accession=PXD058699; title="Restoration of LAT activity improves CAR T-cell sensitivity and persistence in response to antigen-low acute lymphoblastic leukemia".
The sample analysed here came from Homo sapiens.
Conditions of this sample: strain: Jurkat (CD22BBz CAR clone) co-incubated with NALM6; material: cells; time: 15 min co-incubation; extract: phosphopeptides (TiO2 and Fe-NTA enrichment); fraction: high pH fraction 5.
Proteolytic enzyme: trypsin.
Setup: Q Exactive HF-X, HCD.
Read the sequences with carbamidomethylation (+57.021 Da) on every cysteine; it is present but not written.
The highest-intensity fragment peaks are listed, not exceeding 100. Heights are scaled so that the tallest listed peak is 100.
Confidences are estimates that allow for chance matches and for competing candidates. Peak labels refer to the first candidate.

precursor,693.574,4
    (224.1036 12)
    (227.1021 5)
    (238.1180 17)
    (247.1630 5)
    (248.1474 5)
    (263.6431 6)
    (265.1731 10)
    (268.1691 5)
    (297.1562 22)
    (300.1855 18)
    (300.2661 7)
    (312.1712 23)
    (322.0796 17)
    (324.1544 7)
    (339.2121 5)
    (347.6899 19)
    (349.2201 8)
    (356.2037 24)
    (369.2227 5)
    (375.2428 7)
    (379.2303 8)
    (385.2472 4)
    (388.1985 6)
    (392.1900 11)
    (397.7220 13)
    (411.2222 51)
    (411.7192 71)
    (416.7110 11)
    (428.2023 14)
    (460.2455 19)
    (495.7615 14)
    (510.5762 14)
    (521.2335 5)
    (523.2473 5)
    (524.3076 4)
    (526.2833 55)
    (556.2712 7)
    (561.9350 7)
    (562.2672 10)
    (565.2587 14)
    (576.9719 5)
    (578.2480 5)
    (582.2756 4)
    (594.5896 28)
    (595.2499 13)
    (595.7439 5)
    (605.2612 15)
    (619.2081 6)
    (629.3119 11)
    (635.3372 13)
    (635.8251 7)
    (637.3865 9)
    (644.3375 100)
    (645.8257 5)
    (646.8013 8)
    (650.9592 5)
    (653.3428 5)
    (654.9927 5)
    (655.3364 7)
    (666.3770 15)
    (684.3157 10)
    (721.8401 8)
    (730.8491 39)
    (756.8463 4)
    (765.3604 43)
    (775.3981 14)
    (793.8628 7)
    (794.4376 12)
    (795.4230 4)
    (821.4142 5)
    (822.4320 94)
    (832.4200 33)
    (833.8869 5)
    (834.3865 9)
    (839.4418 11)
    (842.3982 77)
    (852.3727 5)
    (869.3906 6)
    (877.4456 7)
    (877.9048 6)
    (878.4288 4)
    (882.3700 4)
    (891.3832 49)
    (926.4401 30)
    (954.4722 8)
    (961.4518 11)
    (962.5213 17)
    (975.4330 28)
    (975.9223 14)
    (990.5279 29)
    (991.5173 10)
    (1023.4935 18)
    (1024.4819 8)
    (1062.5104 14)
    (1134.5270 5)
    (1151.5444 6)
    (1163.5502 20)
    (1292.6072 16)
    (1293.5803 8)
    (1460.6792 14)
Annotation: int(PE) = 227.1021, b4++ = 263.6431, y2 = 268.1691, int(PAQ) = 297.1562, b2 = 300.1855, b5++ = 312.1712, int(PGS[Phospho]) = 322.0796, int(PEP) = 324.1544, b6++ = 347.6899, b3-H2O = 379.2303, y6++ = 388.1985, b7++ = 411.7192, y7++ = 416.7110, y3 = 428.2023, b8++ = 460.2455, b9++ = 495.7615, y9-NH3++ = 523.2473, b4 = 526.2833, y4 = 565.2587, y10++ = 582.2756, y16+++ = 594.5896, int(PGS[Phospho]PAE) = 619.2081, y11++ = 646.8013, y13-H2O++ = 721.8401, y13++ = 730.8491, y14-H3PO4++ = 765.3604, y6 = 775.3981, y15-H3PO4++ = 793.8628, a7 = 794.4376, b7 = 822.4320, y7 = 832.4200, y16-H3PO4++ = 842.3982, y17-H3PO4++ = 877.9048, y16-H2O++ = 882.3700, y16++ = 891.3832, y18-H3PO4++ = 926.4401, y8 = 961.4518, a9 = 962.5213, y18++ = 975.4330, b9 = 990.5279, y9 = 1062.5104, y10 = 1163.5502, y11 = 1292.6072, b12-H2O = 1293.5803, y13 = 1460.6792
Plausible peptides: {"R[Label:13C(6)]HPEPAQPAPGS[Phospho]PAETTEGPLHCSR[Label:13C(6)]": 0.99}
Monoisotopic mass: 2770.2685 Da
Share of listed intensity explained: 62%
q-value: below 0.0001
From protein: Zinc finger protein 142 (ZNF142, P52746)
Position in protein: 1308-1332
Taxon: Homo sapiens
Measured neutral mass: 2770.267 Da
Residues the ladder does not order: R1-H2, P3-E4, P10-S12, P13-A14, P20-L21, S24-R25